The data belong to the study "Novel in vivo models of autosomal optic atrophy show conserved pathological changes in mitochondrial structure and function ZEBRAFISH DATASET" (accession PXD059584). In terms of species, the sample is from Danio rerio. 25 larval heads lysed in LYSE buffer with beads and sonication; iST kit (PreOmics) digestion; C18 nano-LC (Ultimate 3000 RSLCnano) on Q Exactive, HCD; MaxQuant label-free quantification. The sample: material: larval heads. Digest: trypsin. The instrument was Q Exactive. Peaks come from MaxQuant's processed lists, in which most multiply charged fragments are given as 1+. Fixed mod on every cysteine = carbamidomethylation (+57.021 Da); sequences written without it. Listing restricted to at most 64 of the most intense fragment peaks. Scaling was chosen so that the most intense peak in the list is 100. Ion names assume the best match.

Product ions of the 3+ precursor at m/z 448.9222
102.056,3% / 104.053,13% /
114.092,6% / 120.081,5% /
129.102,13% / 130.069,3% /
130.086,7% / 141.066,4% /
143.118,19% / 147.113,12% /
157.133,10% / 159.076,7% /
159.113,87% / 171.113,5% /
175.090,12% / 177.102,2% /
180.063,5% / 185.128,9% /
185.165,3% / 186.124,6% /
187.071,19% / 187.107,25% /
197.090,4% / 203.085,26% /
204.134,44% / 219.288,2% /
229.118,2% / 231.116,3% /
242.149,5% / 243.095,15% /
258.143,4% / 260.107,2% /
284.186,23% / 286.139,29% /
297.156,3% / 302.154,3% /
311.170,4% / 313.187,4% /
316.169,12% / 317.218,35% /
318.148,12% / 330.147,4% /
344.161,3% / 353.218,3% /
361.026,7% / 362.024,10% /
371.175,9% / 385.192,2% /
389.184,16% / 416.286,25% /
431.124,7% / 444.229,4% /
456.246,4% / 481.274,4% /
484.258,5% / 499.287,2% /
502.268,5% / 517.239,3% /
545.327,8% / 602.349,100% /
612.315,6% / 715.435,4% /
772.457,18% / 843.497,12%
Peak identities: y1 = 147.11, y2 = 204.13, y3 = 317.22, y3++ = 159.11, y4 = 416.29, y5 = 545.33, y6 = 602.35, y7 = 715.44, y8 = 772.46, y9 = 843.50, b2 = 187.11, b3 = 318.15, b4 = 389.18, b5 = 502.27, y1-H2O = 129.10, y1-NH3 = 130.09, y2-H2O = 186.12, b4-H2O = 371.18, b5-H2O = 484.26, b7-H2O = 612.32, internal GI-CO = 143.12, internal AL-CO = 157.13, internal GE-CO = 159.08, internal GI = 171.11, internal MA-CO = 175.09, internal AL = 185.13, internal GE = 187.07, internal MA = 203.09, internal EV = 229.12, internal VM = 231.12, internal LAG = 242.15, internal GEV = 286.14, internal VMA = 302.15, internal ALAG = 313.19, internal MAL = 316.17, Imm-E = 102.06, Imm-M = 104.05
Peptide call: SVMALAGIGEVLGK
Confidence in the match: near certain, 99%
Modifications: none
Share of listed intensity explained: 82%
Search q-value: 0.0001
Source protein: Barrier-to-autointegration factor (banf1, Q6P026)
Residues: 20-33
Protein's organism: Danio rerio
Measured neutral mass: 1343.745 Da
Residues the ladder does not order: S1-V2